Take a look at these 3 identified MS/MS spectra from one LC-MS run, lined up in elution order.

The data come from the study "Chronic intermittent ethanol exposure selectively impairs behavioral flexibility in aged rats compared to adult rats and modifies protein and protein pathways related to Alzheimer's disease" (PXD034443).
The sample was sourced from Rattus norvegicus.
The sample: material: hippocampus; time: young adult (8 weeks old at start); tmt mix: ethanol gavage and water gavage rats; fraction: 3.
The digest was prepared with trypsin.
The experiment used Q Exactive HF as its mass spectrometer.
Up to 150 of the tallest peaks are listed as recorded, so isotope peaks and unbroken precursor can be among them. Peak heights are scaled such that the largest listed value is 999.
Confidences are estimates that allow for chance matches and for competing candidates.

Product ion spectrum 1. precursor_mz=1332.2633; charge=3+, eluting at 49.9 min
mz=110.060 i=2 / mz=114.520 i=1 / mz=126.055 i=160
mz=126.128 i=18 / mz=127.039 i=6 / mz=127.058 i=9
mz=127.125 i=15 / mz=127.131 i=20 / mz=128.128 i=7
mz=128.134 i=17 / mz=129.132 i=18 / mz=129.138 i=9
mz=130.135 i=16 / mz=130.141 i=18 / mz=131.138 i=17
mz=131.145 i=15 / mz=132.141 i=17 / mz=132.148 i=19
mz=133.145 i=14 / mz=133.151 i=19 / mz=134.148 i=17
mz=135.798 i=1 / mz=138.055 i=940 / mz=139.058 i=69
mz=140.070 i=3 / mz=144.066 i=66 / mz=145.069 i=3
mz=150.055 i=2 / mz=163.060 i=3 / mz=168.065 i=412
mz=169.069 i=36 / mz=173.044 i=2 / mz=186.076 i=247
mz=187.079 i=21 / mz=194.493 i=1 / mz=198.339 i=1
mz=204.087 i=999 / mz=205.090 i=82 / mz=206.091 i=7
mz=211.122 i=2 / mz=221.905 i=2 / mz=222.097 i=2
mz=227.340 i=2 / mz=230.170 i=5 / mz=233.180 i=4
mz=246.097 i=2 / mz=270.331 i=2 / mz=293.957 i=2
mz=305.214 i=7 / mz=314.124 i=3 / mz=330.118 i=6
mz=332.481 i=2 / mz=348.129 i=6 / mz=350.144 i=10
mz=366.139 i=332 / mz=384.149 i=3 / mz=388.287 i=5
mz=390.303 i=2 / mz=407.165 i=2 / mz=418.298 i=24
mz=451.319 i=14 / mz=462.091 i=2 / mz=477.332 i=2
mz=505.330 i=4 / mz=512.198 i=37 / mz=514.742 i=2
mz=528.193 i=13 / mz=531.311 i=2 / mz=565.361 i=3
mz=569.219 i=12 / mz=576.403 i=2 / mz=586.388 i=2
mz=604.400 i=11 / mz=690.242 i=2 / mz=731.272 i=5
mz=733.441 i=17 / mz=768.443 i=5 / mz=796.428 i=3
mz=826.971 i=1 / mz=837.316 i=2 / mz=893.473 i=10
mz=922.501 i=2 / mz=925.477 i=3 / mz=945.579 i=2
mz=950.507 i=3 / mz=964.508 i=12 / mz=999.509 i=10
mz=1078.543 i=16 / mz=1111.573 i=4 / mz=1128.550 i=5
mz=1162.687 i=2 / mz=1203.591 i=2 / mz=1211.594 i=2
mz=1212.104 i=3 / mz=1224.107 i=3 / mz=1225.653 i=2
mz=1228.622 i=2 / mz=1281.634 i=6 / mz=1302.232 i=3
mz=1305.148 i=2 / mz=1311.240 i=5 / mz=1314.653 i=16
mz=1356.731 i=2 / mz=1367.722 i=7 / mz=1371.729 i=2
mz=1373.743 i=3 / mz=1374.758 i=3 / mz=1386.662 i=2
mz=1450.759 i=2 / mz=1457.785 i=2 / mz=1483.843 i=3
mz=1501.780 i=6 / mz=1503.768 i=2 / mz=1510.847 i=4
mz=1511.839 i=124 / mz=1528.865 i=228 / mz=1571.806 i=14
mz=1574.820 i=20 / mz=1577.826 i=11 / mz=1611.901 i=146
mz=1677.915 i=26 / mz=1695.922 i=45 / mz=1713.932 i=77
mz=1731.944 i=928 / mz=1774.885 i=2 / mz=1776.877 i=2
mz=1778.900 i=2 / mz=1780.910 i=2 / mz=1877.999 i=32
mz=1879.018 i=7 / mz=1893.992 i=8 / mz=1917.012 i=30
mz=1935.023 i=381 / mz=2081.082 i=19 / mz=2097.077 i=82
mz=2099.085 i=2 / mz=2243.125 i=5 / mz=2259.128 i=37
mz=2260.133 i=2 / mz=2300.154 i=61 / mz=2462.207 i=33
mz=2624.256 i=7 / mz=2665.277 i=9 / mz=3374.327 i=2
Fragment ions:
ion	m/z
y1 +K(tmtpro)	451.32
b1 +(tmtpro)-L	418.30
b3 +SV	604.40
b4 +E	733.44
b6 +C(cam)A	964.51
b7 +N	1078.54
HexNAc fragment oxonium	138.06
HexNAc fragment oxonium	144.07
HexNAc-2H2O oxonium	168.07
HexNAc-H2O oxonium	186.08
HexNAc oxonium	204.09
HexHexNAc oxonium	366.14
HexHexNAcFuc oxonium	512.20
Hex2HexNAc oxonium	528.19
Y0	1528.87
Y1	1731.94
Y1+Fuc	1878.00
Y2	1935.02
Y2+Fuc	2081.08
Y3	2097.08
Y4	2259.13
cleaved tag	305.21
reporter ion	126.13
reporter ion	127.13
reporter ion	127.13
reporter ion	128.13
reporter ion	128.13
reporter ion	129.13
reporter ion	129.14
reporter ion	130.14
reporter ion	130.14
reporter ion	131.14
reporter ion	131.15
reporter ion	132.14
reporter ion	132.15
reporter ion	133.15
reporter ion	133.15
reporter ion	134.15
HexNAc fragment oxonium isotope	139.06
HexNAc fragment oxonium isotope	145.07
HexNAc-2H2O oxonium isotope	169.07
HexNAc-H2O oxonium isotope	187.08
HexNAc oxonium isotope	205.09
HexNAc oxonium 2nd isotope	206.09
Y4 isotope	2260.13
Proposed sequence: (tmtpro)-LSVEC(cam)ANK(tmtpro) carrying about 2466 Da of N-glycan of unsettled composition, probability 90%

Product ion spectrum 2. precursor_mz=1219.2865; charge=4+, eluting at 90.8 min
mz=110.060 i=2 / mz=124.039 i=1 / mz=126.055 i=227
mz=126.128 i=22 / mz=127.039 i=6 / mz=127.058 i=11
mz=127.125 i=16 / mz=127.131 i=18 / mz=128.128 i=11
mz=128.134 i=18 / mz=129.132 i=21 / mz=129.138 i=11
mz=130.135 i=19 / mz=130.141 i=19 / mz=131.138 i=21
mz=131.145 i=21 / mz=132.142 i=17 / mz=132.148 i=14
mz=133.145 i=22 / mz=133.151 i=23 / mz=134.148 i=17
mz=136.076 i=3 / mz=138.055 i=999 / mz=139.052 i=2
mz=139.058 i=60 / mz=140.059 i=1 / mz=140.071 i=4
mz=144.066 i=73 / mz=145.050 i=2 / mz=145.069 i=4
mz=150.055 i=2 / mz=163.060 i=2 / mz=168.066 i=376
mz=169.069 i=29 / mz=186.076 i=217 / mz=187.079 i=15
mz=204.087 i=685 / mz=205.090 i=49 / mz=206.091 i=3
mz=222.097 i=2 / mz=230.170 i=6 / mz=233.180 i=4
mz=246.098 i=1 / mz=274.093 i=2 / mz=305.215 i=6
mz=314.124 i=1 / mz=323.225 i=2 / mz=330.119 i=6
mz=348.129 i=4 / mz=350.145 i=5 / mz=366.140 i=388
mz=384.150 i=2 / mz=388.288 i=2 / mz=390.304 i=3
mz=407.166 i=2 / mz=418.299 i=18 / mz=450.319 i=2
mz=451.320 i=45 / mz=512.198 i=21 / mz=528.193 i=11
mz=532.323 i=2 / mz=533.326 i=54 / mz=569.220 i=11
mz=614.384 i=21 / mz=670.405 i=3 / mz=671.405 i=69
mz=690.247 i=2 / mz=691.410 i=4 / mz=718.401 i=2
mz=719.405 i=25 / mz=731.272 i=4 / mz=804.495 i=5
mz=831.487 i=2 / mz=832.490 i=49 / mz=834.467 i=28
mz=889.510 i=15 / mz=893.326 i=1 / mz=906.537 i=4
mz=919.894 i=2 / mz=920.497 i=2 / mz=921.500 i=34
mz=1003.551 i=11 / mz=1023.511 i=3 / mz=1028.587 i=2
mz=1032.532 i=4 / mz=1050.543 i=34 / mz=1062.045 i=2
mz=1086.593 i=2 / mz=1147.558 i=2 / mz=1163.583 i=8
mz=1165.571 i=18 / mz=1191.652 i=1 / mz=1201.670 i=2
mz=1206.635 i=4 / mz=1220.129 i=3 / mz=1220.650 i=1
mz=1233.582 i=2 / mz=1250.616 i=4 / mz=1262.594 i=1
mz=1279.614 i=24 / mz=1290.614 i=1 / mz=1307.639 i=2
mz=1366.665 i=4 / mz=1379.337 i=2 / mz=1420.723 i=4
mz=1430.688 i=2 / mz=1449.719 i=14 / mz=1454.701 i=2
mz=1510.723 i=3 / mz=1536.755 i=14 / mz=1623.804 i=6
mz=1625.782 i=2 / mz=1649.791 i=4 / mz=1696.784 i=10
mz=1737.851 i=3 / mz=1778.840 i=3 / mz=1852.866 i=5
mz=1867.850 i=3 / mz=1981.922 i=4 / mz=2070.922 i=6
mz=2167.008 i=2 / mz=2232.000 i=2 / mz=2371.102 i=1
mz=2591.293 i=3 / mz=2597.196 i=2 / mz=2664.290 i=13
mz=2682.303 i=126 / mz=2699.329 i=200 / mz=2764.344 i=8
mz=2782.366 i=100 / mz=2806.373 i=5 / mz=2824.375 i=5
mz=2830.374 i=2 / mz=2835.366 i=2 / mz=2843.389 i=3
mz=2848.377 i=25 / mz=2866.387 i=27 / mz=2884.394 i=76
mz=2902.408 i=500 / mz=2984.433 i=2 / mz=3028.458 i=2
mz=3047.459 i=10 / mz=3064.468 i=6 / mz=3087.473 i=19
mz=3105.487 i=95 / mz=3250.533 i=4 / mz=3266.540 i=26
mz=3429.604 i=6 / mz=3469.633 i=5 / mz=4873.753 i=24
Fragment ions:
ion	m/z
y1 +K(tmtpro)	451.32
y2 +Y	614.38
y3 +G	671.41
y4 +Y	834.47
y5 +S	921.50
y6 +E	1050.54
y7 +D	1165.57
y8 +N	1279.61
y10 +GL	1449.72
y11 +S	1536.76
b1 +(tmtpro)-L	418.30
b2 +D	533.33
b3 +W	719.41
b4 +L	832.49
b5 +G	889.51
b6 +N	1003.55
a4	804.50
HexNAc fragment oxonium	138.06
HexNAc fragment oxonium	144.07
HexNAc-2H2O oxonium	168.07
HexNAc-H2O oxonium	186.08
HexNAc oxonium	204.09
HexHexNAc oxonium	366.14
HexHexNAcFuc oxonium	512.20
Hex2HexNAc oxonium	528.19
Y0	2699.33
Y1	2902.41
Y2	3105.49
cleaved tag	305.22
reporter ion	126.13
reporter ion	127.13
reporter ion	127.13
reporter ion	128.13
reporter ion	128.13
reporter ion	129.13
reporter ion	129.14
reporter ion	130.14
reporter ion	130.14
reporter ion	131.14
reporter ion	131.15
reporter ion	132.14
reporter ion	132.15
reporter ion	133.15
reporter ion	133.15
reporter ion	134.15
HexNAc fragment oxonium isotope	139.06
HexNAc fragment oxonium isotope	145.07
HexNAc-2H2O oxonium isotope	169.07
HexNAc-H2O oxonium isotope	187.08
HexNAc oxonium isotope	205.09
HexNAc oxonium 2nd isotope	206.09
Proposed sequence: (tmtpro)-LDWLGN(HexNAc6Hex5Fuc1)C(cam)SGLNDESYGYK(tmtpro), probability 90%
Theoretical neutral mass: 4873.1177 Da | Intensity explained: 82% | Bond coverage: 16 of 17 | Protein match: Sodium/potassium-transporting ATPase subunit beta-1 (Atp1b1, P07340) | Residues the ladder does not order: G9-L10

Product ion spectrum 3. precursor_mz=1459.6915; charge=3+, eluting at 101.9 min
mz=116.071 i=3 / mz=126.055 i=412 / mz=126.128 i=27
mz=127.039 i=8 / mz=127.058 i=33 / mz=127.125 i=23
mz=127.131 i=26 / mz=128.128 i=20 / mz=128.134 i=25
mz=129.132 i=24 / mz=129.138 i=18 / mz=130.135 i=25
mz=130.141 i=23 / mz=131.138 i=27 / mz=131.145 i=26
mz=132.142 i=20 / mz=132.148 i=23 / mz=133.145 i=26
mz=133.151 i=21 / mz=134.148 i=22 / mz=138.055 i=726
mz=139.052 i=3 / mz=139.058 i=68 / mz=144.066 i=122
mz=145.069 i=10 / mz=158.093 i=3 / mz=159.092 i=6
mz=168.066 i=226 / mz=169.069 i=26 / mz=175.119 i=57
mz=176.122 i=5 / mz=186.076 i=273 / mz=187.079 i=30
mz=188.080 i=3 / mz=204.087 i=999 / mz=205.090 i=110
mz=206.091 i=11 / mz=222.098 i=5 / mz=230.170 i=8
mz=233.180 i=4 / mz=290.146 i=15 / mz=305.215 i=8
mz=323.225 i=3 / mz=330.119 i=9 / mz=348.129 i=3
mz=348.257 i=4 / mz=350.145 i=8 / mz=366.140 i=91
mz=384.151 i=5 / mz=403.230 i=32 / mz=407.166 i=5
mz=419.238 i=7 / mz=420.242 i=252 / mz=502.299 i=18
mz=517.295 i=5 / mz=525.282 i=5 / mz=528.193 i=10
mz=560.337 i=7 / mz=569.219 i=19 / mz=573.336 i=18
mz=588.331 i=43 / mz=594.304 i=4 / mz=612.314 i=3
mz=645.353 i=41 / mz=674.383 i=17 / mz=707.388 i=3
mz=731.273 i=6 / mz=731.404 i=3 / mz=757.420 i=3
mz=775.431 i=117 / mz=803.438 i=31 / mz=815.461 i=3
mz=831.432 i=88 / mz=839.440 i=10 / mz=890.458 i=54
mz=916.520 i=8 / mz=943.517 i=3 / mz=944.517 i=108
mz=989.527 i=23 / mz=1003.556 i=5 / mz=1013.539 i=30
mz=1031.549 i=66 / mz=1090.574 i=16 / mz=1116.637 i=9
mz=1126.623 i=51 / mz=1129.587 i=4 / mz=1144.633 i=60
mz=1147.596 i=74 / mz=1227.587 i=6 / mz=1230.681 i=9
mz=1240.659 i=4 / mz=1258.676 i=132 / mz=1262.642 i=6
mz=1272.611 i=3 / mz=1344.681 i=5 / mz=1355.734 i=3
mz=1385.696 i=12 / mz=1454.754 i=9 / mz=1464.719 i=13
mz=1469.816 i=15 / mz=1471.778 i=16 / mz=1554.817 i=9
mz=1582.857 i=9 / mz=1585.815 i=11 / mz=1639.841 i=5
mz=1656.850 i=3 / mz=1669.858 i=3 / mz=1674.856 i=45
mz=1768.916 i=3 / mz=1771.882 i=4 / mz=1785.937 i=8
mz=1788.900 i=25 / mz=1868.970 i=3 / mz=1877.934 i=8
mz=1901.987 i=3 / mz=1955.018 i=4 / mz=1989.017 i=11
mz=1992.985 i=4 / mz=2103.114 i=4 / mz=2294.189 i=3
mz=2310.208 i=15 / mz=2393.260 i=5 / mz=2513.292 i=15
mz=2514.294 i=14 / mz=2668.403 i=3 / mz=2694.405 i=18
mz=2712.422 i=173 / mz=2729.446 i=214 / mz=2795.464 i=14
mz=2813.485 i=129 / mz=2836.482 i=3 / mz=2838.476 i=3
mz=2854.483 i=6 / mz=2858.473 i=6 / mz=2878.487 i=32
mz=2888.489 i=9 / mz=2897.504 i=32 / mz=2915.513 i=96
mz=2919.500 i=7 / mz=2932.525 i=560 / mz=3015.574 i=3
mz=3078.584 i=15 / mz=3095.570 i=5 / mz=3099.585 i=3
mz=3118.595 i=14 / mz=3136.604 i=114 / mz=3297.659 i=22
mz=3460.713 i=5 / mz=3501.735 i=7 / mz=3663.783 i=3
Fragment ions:
ion	m/z
y1 +R	175.12
y2 +D	290.15
y3 +L	403.23
y4 +V	502.30
y5 +A	573.34
y6 +T	674.38
y7 +T	775.43
y8 +D	890.46
y9 +V	989.53
y10 +T	1090.57
y11 +G	1147.60
y14 +PIN	1471.78
y15 +N	1585.82
y22	2310.21
b1 +(tmtpro)-D	420.24
b3 +PA	588.33
b4 +G	645.35
b5 +W	831.43
b6 +L	944.52
b7 +S	1031.55
b8 +I	1144.63
b9 +N	1258.68
b7-H2O	1013.54
b8-H2O	1126.62
a5	803.44
a6	916.52
a7	1003.56
a8	1116.64
a9	1230.68
HexNAc fragment oxonium	138.06
HexNAc fragment oxonium	144.07
HexNAc-2H2O oxonium	168.07
HexNAc-H2O oxonium	186.08
HexNAc oxonium	204.09
HexHexNAc oxonium	366.14
Y0	2729.45
Y1	2932.53
Y1+Fuc	3078.58
Y3	3297.66
int PAGWL	525.28
int PAGWLS	612.31
cleaved tag	305.22
reporter ion	126.13
reporter ion	127.13
reporter ion	127.13
reporter ion	128.13
reporter ion	128.13
reporter ion	129.13
reporter ion	129.14
reporter ion	130.14
reporter ion	130.14
reporter ion	131.14
reporter ion	131.15
reporter ion	132.14
reporter ion	132.15
reporter ion	133.15
reporter ion	133.15
reporter ion	134.15
HexNAc fragment oxonium isotope	139.06
HexNAc fragment oxonium isotope	145.07
HexNAc-2H2O oxonium isotope	169.07
y1 isotope	176.12
HexNAc-H2O oxonium isotope	187.08
HexNAc oxonium isotope	205.09
HexNAc oxonium 2nd isotope	206.09
Proposed sequence: (tmtpro)-DPAGWLSINPIN(HexNAc5Hex3Fuc1)GTVDTTAVLDR, probability 90%
Theoretical neutral mass: 4376.0489 Da | Intensity explained: 77% | Bond coverage: 19 of 22 | Protein match: Cadherin-13 (Cdh13, F1M7X3) | Residues the ladder does not order: P2-A3, P10-N12